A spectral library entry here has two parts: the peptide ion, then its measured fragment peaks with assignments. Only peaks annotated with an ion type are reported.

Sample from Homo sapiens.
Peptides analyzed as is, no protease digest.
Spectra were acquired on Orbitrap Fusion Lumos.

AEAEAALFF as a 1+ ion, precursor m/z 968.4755
120.08 <14> (F immonium)
143.08 <7> (internal AA)
173.09 <8> (a2)
185.13 <10> (internal AL)
201.09 <63> (b2)
256.17 <16> (internal AAL)
272.12 <100> (b3)
312.12 <13> (internal EAE-18)
313.15 <19> (y2)
330.13 <13> (internal EAE)
343.16 <39> (internal AEAA)
383.16 <26> (b4-18)
385.21 <25> (internal EAAL)
401.17 <24> (b4)
454.19 <31> (b5-18)
472.20 <39> (b5)
515.25 <7> (a6)
525.23 <10> (b6-18)
543.24 <33> (b6)
Estimated probability: 99%

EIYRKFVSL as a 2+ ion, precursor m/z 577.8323
132.10 <1> (y1)
136.08 <1> (Y immonium)
215.14 <6> (a2)
219.13 <8> (y2)
243.13 <1> (b2)
690.39 <3> (b5)
809.46 <2> (a6)
819.45 <6> (b6-18)
837.46 <6> (b6)
908.53 <11> (a7)
912.53 <7> (y7)
918.52 <9> (b7-18)
936.53 <13> (b7)
995.57 <2> (a8)
1005.55 <3> (b8-18)
1023.56 <5> (b8)
1025.62 <3> (y8)
1154.65 <100> (parent)
Estimated probability: 99%

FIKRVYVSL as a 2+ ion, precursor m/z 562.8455
120.08 <3> (F immonium)
132.10 <2> (y1)
136.08 <2> (Y immonium)
219.13 <8> (y2)
233.16 <9> (a2)
261.16 <2> (b2)
644.42 <2> (b5)
736.44 <2> (y6)
779.49 <3> (a6)
807.49 <8> (b6)
846.52 <2> (y7-18)
864.53 <17> (y7)
878.56 <21> (a7)
906.56 <29> (b7)
965.59 <5> (a8)
975.58 <4> (b8-18)
977.61 <4> (y8)
993.59 <12> (b8)
1124.68 <100> (parent)
Estimated probability: 95%

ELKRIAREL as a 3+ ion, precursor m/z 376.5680
132.10 <3> (y1)
215.14 <3> (a2)
417.24 <3> (y3)
434.28 <3> (b7^2)
488.28 <12> (y4)
509.32 <9> (b4-18)
601.37 <7> (y5)
757.47 <26> (y6)
849.54 <2> (b7-18)
867.55 <7> (b7)
868.53 <12> (y7-17)
885.56 <44> (y7)
979.57 <11> (b8-17)
996.59 <100> (b8)
998.65 <11> (y8)
Estimated probability: 99%

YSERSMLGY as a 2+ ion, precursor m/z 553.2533
136.08 <46> (Y immonium)
182.08 <45> (y1)
223.11 <8> (a2)
233.09 <4> (b2-18)
239.10 <46> (y2)
352.19 <4> (y3)
536.25 <5> (b4)
623.28 <4> (b5)
754.32 <48> (b6)
839.41 <51> (a7)
855.40 <23> (y7)
867.40 <100> (b7)
896.43 <11> (a8)
924.42 <77> (b8)
942.43 <43> (y8)
Estimated probability: 99%